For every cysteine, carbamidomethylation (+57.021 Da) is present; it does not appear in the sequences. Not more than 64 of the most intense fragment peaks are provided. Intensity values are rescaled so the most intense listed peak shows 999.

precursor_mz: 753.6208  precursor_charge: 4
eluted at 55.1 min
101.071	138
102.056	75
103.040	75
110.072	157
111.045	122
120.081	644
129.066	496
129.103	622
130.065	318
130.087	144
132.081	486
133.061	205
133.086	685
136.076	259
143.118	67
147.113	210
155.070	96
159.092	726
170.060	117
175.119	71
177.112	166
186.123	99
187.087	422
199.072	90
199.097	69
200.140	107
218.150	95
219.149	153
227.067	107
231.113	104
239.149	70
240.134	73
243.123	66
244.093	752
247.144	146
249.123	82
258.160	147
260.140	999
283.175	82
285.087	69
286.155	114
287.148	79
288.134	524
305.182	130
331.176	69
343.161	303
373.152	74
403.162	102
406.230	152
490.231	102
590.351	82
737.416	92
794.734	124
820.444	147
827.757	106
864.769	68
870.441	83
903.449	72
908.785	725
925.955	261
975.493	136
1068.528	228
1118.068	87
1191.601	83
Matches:
1) TWDQVFVWVGKDSQEEEKTEALTSAK [99%]
Theoretical neutral mass: 3010.4560 Da; Error: -0.6 ppm; Protein's organism: Homo sapiens; Observed mass: 3010.454 Da; Order taken from the database: T1-W2, G10-K18, T19-E20, A21-L22
Peak identities: y1+ (147.113); y2+ (218.150); y3+ (305.182); y4+ (406.230); y6+ (590.351); y8+ (820.444); y17++ (925.955); y18++ (975.493); y19++ (1068.528); y20++ (1118.068); y21++ (1191.601); y21+++ (794.734); y22+++ (827.757); y23+++ (870.441); y24+++ (908.785); b2+ (288.134); b3+ (403.162); y1-H2O+ (129.103); y1-NH3+ (130.087); y2-H2O+ (200.140); a2+ (260.140); int(GK) (186.123); int(VF-CO) (219.149); int(DQ) (244.093); int(VF) (247.144); int(VW-CO) (258.160); int(VW) (286.155); int(DQV) (343.161); int(DQVF) (490.231); immonium Q (101.071); immonium E (102.056); immonium F (120.081); immonium W (159.092)

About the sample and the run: The sample comes from Homo sapiens. Conditions of this sample: material: plasma; extract: strong anion exchange eluate, 0.8 M NaCl, chondroitinase ABC; method: Q Exactive, HCD. Fragmentation mode: HCD.